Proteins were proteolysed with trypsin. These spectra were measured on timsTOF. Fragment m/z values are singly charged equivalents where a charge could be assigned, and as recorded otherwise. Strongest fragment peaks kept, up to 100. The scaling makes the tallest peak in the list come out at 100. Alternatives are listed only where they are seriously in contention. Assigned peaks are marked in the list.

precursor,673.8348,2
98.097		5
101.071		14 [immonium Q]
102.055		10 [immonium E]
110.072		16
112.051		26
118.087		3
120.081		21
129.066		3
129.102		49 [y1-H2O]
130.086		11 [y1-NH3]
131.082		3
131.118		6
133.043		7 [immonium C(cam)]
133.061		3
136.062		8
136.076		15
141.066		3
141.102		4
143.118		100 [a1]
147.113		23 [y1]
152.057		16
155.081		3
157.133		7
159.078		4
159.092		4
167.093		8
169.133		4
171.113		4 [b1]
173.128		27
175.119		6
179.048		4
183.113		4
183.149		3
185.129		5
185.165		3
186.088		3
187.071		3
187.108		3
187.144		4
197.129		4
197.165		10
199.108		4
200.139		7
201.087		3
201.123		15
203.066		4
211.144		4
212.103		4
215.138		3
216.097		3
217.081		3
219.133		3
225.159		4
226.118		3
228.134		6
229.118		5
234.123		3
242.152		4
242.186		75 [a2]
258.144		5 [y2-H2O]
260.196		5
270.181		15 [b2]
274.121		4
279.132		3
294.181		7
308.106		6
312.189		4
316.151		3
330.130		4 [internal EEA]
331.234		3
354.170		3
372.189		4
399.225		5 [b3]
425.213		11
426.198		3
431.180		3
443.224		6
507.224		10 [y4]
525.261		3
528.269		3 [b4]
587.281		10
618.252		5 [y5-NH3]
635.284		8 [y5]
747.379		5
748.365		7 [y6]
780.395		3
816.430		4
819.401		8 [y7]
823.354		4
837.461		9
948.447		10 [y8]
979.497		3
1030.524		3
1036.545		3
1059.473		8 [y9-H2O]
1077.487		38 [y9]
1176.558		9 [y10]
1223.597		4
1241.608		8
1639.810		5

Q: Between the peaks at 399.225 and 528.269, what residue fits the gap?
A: The residue matching the gap of 129.044 is glutamate (E), residue mass 129.043.

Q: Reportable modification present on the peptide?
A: Yes, it bears carbamidomethylation on the N-terminus and carbamidomethylation on C8.

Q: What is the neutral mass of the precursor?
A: With 1.00728 as the proton mass, (m/z − 1.00728) × 2 = 1345.655 Da.

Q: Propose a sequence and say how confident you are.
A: (cam)-LVEEAIQC(cam)AEK
Certainty: high, 85%

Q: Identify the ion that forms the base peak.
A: The signal at m/z 143.118 is annotated a1: the first residue (L), charge 1+, minus CO.

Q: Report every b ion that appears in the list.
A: b1, b2, b3 and b4.